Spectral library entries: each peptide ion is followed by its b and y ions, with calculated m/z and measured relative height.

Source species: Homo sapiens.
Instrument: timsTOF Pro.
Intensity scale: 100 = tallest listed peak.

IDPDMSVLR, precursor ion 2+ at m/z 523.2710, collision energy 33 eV
474.303;100.0 <y4>
605.344;52.9 <y5>
720.371;83.9 <y6>
817.424;58.6 <y7>
932.451;82.8 <y8>

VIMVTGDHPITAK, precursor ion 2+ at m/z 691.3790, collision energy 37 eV
319.198;100.0 <y3>
443.269;95.0 <b4>
529.334;21.0 <y5>
666.393;78.0 <y6>
838.442;46.0 <y8>
853.424;79.0 <b8>
939.489;62.0 <y9>
950.476;42.0 <b9>
1038.558;69.0 <y10>
1169.598;36.0 <y11>

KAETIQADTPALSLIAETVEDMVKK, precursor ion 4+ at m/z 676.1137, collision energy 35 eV
272.160;59.8 <b5^2>
375.197;82.2 <y6^2>
430.230;86.0 <b4>
475.255;85.1 <y8^2>
505.317;59.8 <y4>
543.314;90.7 <b5>
620.344;99.1 <y5>
671.372;31.8 <b6>
720.391;81.3 <b14^2>
742.409;10.3 <b7>
788.437;100.0 <y14^2>
812.451;86.0 <b16^2>
848.455;60.7 <y7>
857.436;16.8 <b8>
872.482;80.4 <y16^2>
876.973;67.3 <b17^2>
949.502;11.2 <y8>
958.484;87.8 <b9>
980.519;72.9 <y18^2>
1078.545;47.7 <y9>
1149.582;30.8 <y10>
1462.782;50.5 <y13>

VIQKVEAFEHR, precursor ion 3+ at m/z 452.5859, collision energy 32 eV
312.178;45.5 <y2>
441.220;40.0 <y3>
572.299;60.5 <y9^2>
588.289;42.0 <y4>
659.326;100.0 <y5>
697.424;22.0 <b6>
788.369;49.5 <y6>
887.437;40.0 <y7>
1015.532;11.5 <y8>

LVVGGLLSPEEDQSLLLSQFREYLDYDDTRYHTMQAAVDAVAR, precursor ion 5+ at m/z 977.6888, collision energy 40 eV
312.228;73.0 <b3>
426.271;100.0 <b5>
539.355;60.9 <b6>
652.439;92.2 <b7>
701.394;24.4 <y7>
739.471;53.0 <b8>
900.490;48.7 <y9>
902.942;40.9 <y16^2>
1287.676;73.9 <b23^2>

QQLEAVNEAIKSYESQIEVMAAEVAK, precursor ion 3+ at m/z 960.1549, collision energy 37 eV
588.335;100.0 <y6>
656.349;8.3 <b12^2>
783.400;70.7 <b7>
947.487;63.3 <y9>
948.493;56.9 <y17^2>
966.489;63.3 <b17^2>
984.011;79.8 <y18^2>
1048.533;42.2 <y19^2>
1060.571;62.4 <y10>
1105.554;70.7 <y20^2>
1155.088;89.9 <y21^2>
1311.670;90.8 <y24^2>

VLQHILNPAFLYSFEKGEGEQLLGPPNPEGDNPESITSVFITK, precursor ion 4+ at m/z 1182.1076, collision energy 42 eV
493.793;100.0 <b9^2>
508.313;78.3 <y4>
567.327;51.2 <b10^2>
607.381;66.7 <y5>
611.340;59.7 <y11^2>
694.413;60.4 <y6>
704.445;68.2 <b6>
754.386;52.7 <y14^2>
795.461;30.2 <y7>
867.433;65.9 <y16^2>
886.972;41.9 <b15^2>
908.545;36.4 <y8>
1021.508;54.2 <y19^2>
1044.052;79.8 <b18^2>
1050.018;55.8 <y20^2>
1106.560;52.7 <y21^2>
1133.647;31.8 <b10>
1201.113;67.4 <b21^2>
1227.132;83.0 <y23^2>
1257.655;32.6 <b22^2>
1314.197;76.8 <b23^2>
1342.708;69.8 <b24^2>
1507.764;35.7 <y14>